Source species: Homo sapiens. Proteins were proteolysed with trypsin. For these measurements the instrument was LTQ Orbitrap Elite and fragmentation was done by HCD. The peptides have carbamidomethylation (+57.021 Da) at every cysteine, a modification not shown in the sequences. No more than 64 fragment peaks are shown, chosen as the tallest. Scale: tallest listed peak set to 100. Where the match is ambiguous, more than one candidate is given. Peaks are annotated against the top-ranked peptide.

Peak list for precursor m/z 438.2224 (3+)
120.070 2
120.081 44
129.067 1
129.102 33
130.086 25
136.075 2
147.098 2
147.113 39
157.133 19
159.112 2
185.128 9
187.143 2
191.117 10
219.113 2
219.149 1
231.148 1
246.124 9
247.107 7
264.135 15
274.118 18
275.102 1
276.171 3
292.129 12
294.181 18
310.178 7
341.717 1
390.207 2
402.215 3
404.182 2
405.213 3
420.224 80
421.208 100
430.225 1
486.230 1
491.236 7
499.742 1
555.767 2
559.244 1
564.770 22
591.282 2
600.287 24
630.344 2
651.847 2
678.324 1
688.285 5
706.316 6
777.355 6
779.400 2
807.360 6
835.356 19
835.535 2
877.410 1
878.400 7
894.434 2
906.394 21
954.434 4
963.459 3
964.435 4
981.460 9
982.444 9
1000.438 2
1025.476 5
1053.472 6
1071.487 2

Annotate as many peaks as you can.
imm(F): 120.081
y1-18: 129.102
y1-17: 130.086
y1: 147.113
a2: 157.133
b2: 185.128
y2-18: 276.171
y2: 294.181
y6^2: 390.207
y3-18: 405.213
internal-RAEE: 486.230
y8^2: 491.236
y9-18^2: 555.767
y9^2: 564.770
y10-18^2: 591.282
y10^2: 600.287
y6: 779.400
y7-17: 877.410
y7: 894.434
y8-18: 963.459
y8-17: 964.435
y8: 981.460

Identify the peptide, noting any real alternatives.
IAFSDRAEEFK - 99%

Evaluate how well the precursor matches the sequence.
m/z (calc) = 438.2226; error = -0.4 ppm.

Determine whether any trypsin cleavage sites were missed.
1; cleavage was missed after R6.

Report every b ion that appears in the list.
b2.